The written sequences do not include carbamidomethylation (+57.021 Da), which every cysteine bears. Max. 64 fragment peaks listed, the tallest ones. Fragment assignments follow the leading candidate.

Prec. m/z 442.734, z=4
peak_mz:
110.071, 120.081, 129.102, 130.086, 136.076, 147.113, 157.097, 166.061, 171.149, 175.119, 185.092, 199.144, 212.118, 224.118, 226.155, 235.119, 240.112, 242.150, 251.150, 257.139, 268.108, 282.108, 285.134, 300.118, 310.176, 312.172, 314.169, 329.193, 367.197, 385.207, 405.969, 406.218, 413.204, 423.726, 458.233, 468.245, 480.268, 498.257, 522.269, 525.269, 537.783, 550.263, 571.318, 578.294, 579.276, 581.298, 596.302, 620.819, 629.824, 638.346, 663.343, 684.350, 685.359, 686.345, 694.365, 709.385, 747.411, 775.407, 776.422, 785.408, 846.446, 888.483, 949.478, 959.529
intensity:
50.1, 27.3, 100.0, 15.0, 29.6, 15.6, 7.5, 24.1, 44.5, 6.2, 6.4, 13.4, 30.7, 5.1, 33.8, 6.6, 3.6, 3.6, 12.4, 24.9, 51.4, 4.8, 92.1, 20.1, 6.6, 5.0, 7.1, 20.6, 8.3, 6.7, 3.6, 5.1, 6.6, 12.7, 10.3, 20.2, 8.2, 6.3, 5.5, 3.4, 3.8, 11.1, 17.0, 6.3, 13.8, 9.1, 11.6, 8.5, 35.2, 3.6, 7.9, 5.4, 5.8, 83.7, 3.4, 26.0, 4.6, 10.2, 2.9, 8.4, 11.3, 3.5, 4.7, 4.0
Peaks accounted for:
m/z 147.113: y1 +K
m/z 310.176: y2 +Y
m/z 367.197: y3 +G
m/z 468.245: y4 +T
m/z 596.302: y5 +Q
m/z 709.385: y6 +L
m/z 846.446: y7 +H
m/z 423.726: y7^2
m/z 959.529: y8 +L
m/z 480.268: y8^2
m/z 537.783: y9^2 +D
m/z 581.298: y10^2 +S
m/z 629.824: y11^2 +P
m/z 405.969: y14^4 +HPK
m/z 285.134: b2 +FH
m/z 694.365: b6
m/z 129.102: y1-H2O
m/z 130.086: y1-NH3
m/z 578.294: y5-H2O
m/z 579.276: y5-NH3
m/z 620.819: y11-H2O^2
m/z 685.359: y12-NH3^2
m/z 257.139: a2
m/z 157.097: int PS-CO
m/z 185.092: int PS
m/z 226.155: int PK
m/z 235.119: int HP
m/z 242.150: int LQ
m/z 251.150: int LH
m/z 282.108: int PSD-H2O
m/z 300.118: int PSD
m/z 413.204: int PSDL
m/z 525.269: int PKPSD
m/z 550.263: int PSDLH
m/z 638.346: int PKPSDL
m/z 663.343: int PSDLHL
m/z 110.071: immonium H
m/z 120.081: immonium F
m/z 136.076: immonium Y
m/z 406.218: y14^4 M+1
Proposed sequence: FHPKPSDLHLQTGYK
Confidence: 99%
Mods: none
Formula: C82H122N22O22
Explained intensity: 64%
Backbone bonds with an ion: 13 of 14
Taxon: Homo sapiens
Measured neutral mass: 1766.907 Da

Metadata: The sample was taken from Homo sapiens. Proteins were subjected to digestion with trypsin. Peptide fragmentation: HCD.